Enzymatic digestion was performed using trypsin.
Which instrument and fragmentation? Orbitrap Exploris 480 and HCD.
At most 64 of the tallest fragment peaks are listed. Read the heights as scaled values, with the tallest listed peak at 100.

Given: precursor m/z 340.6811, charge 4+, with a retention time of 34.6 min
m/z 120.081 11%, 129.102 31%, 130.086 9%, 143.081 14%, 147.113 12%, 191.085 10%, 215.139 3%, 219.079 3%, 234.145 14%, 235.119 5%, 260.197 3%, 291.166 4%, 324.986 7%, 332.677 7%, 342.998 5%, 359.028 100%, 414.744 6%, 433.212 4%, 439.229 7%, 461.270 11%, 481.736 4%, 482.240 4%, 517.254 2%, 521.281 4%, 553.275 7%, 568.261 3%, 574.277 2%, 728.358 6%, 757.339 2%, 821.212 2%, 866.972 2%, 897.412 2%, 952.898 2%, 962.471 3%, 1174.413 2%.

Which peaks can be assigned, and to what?
129.102,y1-H2O
130.086,y1-NH3
147.113,y1
234.145,y2
433.212,y7++
481.736,y8++
482.240,y8++ 13C
574.277,y10++
728.358,y6
962.471,y8

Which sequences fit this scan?
- VLGQPHHELDSK (prob. 99%)

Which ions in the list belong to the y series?
y1, y2, y6, y7, y8 and y10.

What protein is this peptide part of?
RNA-binding protein Musashi homolog 2 (MSI2, Q96DH6), residues 78 to 89.

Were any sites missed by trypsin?
None were missed.